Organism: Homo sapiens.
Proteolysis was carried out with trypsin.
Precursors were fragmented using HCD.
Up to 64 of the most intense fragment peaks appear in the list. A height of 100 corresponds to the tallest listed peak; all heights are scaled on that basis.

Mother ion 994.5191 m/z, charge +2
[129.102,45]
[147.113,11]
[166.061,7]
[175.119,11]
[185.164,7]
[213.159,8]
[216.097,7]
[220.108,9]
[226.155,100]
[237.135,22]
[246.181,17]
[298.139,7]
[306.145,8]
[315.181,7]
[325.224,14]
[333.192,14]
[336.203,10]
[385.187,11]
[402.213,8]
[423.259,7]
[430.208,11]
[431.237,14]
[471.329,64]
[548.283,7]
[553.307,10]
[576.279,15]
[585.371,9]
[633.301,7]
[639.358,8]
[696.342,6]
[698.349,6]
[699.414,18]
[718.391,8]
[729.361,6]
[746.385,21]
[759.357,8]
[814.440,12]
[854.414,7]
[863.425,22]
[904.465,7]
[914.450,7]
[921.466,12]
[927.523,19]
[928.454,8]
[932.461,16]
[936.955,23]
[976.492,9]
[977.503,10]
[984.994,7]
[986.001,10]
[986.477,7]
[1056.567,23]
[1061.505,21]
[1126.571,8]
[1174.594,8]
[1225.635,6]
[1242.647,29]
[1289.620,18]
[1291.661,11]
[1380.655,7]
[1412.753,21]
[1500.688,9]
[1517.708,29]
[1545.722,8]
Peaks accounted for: [(147.113, "y(1) +K"), (246.181, "y(2) +V"), (471.329, "y(4) +PK"), (585.371, "y(5) +N"), (699.414, "y(6) +N"), (814.440, "y(7) +D"), (927.523, "y(8) +I"), (1056.567, "y(9) +E"), (1242.647, "y(10) +W"), (1412.753, "y(12) +GL"), (333.192, "b(3) +KGF"), (576.279, "b(5) +NE"), (633.301, "b(6) +G"), (746.385, "b(7) +L"), (932.461, "b(8) +W"), (1061.505, "b(9) +E"), (1174.594, "b(10) +I"), (1289.620, "b(11) +D"), (1517.708, "b(13) +NN"), (759.357, "b(13)++"), (921.466, "b(16)++ +PKV"), (129.102, "y(1)-H2O"), (1225.635, "y(10)-NH3"), (315.181, "b(3)-H2O"), (430.208, "b(4)-NH3"), (729.361, "b(7)-NH3"), (914.450, "b(8)-H2O"), (1500.688, "b(13)-NH3"), (863.425, "b(15)-NH3++"), (548.283, "a(5)"), (718.391, "a(7)"), (904.465, "a(8)"), (986.001, "p-NH3++"), (226.155, "int(PK)"), (325.224, "int(PKV)")]
Assignment: KGFNEGLWEIDNNPKVK [high]
Elemental formula: C90H138N24O27 | Calculated monoisotopic mass: 1987.0163 Da | Error: +3.7 ppm | Bond coverage: 12 of 16 | Protein match: PC4 and SFRS1-interacting protein (PSIP1, O75475) | Protein's organism: Homo sapiens | Measured neutral mass: 1987.024 Da